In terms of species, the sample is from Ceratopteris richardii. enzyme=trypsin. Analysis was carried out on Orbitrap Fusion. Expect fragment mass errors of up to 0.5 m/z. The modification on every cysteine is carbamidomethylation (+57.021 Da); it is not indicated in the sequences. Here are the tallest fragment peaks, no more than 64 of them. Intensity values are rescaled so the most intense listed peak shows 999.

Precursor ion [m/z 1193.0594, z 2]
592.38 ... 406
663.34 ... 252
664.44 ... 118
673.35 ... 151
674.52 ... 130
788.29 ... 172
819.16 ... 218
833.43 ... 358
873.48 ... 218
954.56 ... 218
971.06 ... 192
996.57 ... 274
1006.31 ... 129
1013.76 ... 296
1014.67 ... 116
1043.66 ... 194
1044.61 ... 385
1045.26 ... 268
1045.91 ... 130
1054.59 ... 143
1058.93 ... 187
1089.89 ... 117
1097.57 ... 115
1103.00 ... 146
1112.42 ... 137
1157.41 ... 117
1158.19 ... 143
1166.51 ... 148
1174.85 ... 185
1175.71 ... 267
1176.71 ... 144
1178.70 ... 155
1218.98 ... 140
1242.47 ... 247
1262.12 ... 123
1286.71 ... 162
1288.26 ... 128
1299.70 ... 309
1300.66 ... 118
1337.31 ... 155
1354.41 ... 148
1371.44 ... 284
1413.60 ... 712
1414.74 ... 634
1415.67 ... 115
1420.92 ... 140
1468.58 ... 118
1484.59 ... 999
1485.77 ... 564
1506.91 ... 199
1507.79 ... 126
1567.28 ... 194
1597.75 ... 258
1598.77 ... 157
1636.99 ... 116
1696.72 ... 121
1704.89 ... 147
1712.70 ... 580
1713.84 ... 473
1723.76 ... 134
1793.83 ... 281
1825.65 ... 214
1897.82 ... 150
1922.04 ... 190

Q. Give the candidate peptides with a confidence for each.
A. TEEEAIDLANDSTYGLAGAVMSK
How sure: 0.99
Other candidates: -

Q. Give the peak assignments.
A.
592.38 y6
663.34 y7
833.43 y9
996.57 y10
1097.57 y11
1299.70 y13
1413.60 y14
1484.59 y15
1597.75 y16
1712.70 y17
1825.65 y18
1013.76 y20^2
673.35 b6
788.29 b7
1793.83 b17
1922.04 b19
1166.51 y12-H2O
954.56 b9-H2O
1371.44 b13-H2O
873.48 a8
664.44 y7 13C
1300.66 y13 13C
1414.74 y14 13C
1485.77 y15 13C
1598.77 y16 13C
1713.84 y17 13C